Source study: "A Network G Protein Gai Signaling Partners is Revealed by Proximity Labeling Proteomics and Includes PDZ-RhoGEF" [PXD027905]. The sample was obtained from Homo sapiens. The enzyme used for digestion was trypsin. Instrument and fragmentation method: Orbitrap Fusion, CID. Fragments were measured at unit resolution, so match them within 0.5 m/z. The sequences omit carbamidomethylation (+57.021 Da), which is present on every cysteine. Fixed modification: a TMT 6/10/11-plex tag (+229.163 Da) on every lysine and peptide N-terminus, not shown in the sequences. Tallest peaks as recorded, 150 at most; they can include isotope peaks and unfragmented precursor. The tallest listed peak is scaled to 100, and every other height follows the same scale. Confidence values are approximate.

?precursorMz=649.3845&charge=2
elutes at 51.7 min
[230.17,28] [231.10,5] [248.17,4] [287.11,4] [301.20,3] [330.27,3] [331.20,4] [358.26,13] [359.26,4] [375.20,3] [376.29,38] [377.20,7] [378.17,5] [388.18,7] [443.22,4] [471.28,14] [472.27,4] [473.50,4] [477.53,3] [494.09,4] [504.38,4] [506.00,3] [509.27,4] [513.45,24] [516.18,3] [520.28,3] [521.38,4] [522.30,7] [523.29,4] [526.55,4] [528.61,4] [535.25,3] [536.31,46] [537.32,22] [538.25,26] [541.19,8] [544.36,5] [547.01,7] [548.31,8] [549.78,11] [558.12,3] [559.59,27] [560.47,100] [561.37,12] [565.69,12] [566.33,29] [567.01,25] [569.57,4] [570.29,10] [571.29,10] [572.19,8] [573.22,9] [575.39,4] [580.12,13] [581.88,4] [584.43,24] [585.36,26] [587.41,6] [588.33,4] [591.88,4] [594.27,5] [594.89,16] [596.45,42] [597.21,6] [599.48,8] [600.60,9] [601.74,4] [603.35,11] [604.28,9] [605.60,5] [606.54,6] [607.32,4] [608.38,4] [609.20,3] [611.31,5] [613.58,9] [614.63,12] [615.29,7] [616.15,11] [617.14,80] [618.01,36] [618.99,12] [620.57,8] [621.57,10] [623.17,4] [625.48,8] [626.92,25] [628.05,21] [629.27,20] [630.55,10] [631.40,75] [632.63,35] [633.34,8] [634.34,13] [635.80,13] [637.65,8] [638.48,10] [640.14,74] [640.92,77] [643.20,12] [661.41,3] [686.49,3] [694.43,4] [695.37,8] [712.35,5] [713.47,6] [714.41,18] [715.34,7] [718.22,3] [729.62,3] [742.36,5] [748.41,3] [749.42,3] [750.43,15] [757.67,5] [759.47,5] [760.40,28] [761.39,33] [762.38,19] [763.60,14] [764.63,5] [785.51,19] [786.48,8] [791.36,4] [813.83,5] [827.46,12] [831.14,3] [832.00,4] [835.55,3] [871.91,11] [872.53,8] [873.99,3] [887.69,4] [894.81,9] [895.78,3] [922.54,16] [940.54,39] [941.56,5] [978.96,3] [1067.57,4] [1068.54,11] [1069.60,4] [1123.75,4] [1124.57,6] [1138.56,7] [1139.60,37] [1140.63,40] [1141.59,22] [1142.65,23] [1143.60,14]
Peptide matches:
- QLNEAHK (99%)
Elemental formula: C51[13C]8H98N14[15N]2O16
Bond coverage: 6 of 6
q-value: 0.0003
Neutral mass: 1296.754 Da
Order not shown by the fragments: none
Fragment ions: 330.27 [a1+], 358.26 [b1+], 376.29 [y1+], 377.20 [y1+ isotope], 471.28 [b2+], 472.27 [b2+ isotope], 513.45 [y2+], 566.33 [y3-H2O+], 584.43 [y3+], 585.36 [b3+], 640.14 [prec-H2O++], 695.37 [y4-H2O+], 713.47 [y4+], 714.41 [b4+], 715.34 [b4+ isotope], 785.51 [b5+], 786.48 [b5+ isotope], 827.46 [y5+], 922.54 [b6+], 940.54 [y6+], 941.56 [y6+ isotope]